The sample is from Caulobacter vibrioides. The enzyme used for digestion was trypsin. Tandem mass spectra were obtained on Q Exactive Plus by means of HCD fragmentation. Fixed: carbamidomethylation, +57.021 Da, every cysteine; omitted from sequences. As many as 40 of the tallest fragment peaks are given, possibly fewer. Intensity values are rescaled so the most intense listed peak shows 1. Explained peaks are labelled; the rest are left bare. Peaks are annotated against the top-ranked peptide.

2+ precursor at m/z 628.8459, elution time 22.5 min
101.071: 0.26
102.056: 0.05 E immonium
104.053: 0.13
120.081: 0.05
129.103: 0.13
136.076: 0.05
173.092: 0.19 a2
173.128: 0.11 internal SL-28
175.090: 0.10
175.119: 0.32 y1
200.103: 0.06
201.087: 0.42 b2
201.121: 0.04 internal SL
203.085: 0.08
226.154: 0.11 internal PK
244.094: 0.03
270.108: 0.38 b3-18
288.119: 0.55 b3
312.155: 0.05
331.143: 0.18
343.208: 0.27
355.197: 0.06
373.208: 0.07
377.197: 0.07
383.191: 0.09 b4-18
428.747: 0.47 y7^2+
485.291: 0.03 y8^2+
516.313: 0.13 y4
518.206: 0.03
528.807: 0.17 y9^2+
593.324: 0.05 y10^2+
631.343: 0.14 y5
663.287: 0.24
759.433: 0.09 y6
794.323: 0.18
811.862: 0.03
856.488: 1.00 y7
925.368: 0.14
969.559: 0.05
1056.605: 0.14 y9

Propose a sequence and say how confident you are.
AESLPKDVIER
Reliability: 0.99
Probable co-eluting peptide: MAQMMGGGDMAR, charge 2, m/z 628.26; its peaks: b2 203.09, b3 331.14, y3 377.20, y7 663.29, y8 794.32, y9 925.37